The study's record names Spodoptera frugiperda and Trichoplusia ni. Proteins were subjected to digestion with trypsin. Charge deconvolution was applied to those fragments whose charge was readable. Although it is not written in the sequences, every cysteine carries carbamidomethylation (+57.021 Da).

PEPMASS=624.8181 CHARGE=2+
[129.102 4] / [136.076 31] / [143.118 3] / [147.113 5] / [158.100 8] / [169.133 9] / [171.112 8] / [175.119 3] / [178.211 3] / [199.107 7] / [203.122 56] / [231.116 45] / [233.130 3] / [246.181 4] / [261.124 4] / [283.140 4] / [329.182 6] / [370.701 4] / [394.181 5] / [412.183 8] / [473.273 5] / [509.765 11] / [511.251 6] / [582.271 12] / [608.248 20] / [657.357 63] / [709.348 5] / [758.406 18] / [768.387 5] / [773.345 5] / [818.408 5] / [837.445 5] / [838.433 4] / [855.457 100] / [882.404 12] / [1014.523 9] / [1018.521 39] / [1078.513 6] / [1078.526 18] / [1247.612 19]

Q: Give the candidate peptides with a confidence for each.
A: MVYPTPANEVK
Confidence: near certain

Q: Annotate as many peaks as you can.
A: 129.102 y1-H2O | 136.076 imm. Y | 147.113 y1 | 171.112 int. PT-CO | 199.107 int. PT | 203.122 a2 | 231.116 b2 | 233.130 int. YP-CO | 246.181 y2 | 261.124 int. YP | 283.140 int. PAN | 329.182 y6(2+) | 370.701 y7-H2O(2+) | 394.181 b3 | 412.183 int. PANE | 509.765 y9(2+) | 511.251 int. PANEV | 657.357 y6 | 758.406 y7 | 837.445 y8-H2O | 838.433 y8-NH3 | 855.457 y8 | 1018.521 y9

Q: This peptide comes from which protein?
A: Proteoglycan 4 isoform X1 (LOC113497852, A0A7E5VYH8, Trichoplusia ni), residues 361 to 371.